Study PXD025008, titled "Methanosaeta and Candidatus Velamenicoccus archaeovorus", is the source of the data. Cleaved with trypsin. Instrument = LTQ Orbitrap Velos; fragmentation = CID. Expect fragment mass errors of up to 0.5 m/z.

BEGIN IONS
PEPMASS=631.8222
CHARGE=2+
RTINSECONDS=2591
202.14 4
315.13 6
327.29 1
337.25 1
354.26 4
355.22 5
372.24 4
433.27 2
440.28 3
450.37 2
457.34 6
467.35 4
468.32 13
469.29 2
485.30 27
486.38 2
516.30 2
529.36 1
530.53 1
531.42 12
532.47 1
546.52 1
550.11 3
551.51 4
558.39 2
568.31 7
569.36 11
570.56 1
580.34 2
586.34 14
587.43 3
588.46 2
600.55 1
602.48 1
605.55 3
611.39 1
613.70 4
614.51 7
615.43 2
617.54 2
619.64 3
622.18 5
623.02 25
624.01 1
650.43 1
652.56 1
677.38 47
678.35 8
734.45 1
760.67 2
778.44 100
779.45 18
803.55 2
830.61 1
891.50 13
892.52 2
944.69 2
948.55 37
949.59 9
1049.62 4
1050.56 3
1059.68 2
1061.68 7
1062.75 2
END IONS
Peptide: SNLGITPFNDGK (confidence 0.99)
Modifications: none
Calculated mass: 1261.6303 Da
Precursor mass error: -0.3 ppm
Explained intensity: 84%
Bonds covered: 8 of 11
Fragment ions:
- b(2), 202.14
- b(3), 315.13
- b(4)-H2O, 354.26
- b(4)-NH3, 355.22
- b(4), 372.24
- y(4), 433.27
- a(5), 457.34
- b(5)-H2O, 467.35
- b(5)-NH3, 468.32
- b(5)-NH3 iso1, 469.29
- b(5), 485.30
- b(5) iso1, 486.38
- y(10)++, 531.42
- b(6)-H2O, 568.31
- b(6)-NH3, 569.36
- y(5), 580.34
- b(6), 586.34
- b(6) iso1, 587.43
- precursor-H2O++, 623.02
- y(6), 677.38
- y(6) iso1, 678.35
- y(7), 778.44
- y(7) iso1, 779.45
- y(8), 891.50
- y(8) iso1, 892.52
- y(9), 948.55
- y(9) iso1, 949.59
- b(10), 1059.68
- y(10), 1061.68
- y(10) iso1, 1062.75